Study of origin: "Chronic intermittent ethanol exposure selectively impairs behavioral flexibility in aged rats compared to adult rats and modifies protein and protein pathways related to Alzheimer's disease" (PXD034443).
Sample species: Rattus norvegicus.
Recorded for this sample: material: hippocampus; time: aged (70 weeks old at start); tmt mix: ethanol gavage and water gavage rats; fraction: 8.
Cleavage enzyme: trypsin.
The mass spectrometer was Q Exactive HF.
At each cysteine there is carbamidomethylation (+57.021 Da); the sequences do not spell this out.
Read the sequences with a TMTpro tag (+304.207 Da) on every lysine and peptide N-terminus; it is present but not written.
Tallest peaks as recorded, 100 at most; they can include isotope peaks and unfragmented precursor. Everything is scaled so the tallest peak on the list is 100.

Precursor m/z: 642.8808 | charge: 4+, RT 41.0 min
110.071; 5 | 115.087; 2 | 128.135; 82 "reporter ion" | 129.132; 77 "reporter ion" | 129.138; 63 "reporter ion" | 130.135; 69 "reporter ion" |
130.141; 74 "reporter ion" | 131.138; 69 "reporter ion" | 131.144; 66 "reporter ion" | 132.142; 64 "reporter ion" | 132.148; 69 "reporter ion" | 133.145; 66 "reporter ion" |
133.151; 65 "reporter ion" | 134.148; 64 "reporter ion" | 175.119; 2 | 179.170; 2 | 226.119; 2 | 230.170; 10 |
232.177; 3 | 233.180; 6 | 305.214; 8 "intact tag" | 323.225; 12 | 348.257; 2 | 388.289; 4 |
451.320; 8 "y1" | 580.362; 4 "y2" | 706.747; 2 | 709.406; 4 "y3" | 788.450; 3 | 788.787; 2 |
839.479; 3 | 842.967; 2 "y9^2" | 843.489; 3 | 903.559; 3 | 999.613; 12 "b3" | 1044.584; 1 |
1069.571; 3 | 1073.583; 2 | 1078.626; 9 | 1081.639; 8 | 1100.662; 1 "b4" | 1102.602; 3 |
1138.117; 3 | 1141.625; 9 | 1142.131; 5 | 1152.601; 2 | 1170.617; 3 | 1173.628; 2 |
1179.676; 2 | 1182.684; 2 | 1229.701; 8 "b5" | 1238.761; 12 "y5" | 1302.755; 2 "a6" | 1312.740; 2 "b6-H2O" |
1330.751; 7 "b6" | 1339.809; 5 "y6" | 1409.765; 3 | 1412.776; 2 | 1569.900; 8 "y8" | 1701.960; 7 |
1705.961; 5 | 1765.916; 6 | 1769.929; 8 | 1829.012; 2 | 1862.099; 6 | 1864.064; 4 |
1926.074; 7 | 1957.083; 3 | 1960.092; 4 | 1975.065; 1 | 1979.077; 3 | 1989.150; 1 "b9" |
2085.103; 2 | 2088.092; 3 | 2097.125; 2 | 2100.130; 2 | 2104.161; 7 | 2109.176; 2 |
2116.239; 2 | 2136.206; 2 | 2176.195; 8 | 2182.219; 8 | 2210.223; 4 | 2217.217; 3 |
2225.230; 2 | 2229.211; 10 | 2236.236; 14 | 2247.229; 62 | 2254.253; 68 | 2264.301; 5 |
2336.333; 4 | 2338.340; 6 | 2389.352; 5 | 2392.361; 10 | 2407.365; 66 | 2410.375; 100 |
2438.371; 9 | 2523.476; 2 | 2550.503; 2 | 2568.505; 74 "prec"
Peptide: FKDTETPKEEK
Confidence: good, 90%
Formula: C91[13C]28H194N18[15N]8O34
Theoretical neutral mass: 2567.4953 Da
Explained intensity: 62%
Protein's organism: Rattus norvegicus
Neutral mass: 2567.494 Da